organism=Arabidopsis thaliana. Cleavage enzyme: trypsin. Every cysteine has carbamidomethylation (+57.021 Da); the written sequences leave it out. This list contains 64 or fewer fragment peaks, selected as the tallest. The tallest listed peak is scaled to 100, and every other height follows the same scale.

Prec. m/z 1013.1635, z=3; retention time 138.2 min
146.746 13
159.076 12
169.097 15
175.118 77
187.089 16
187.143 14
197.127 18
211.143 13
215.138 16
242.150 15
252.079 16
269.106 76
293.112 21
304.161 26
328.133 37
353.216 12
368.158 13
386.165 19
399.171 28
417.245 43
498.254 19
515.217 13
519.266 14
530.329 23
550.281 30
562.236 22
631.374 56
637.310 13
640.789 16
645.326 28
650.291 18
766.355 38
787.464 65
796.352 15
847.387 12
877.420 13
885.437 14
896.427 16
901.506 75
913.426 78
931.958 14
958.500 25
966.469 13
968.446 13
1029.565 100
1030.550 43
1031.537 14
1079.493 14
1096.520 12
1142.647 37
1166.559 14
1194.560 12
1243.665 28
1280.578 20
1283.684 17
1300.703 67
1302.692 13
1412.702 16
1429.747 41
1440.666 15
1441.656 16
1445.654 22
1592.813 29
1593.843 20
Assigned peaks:
  175.118 y1
  304.161 y2
  417.245 y3
  530.329 y4
  631.374 y5
  787.464 y7
  901.506 y8
  1029.565 y9
  1142.647 y10
  1300.703 y12
  1429.747 y13
  1592.813 y14
  269.106 b2
  550.281 b5
  637.310 b6
  766.355 b7
  913.426 b8
  1445.654 b13
  1283.684 y12-NH3
  1079.493 b10-H2O
  1280.578 b12-H2O
  640.789 b12-H2O++
  796.352 b14-NH3++
  159.076 internal GT
  169.097 internal PA
  187.143 internal TL-CO
  197.127 internal TL-H2O
  215.138 internal TL
  242.150 internal LQ
  293.112 internal YE
  386.165 internal PSNS
  498.254 internal PALSE
  645.326 internal PALSEF
First choice: MHPALSEFPSNSFYEGTLQNGVTIIER
Est. probability: 99%
Modifications: none; Formula: C135H205N35O43S; Calculated mass: 3036.4651 Da; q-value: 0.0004; Source protein: Regulator of nonsense transcripts 1 homolog (UPF1, Q9FJR0); Observed mass: 3036.469 Da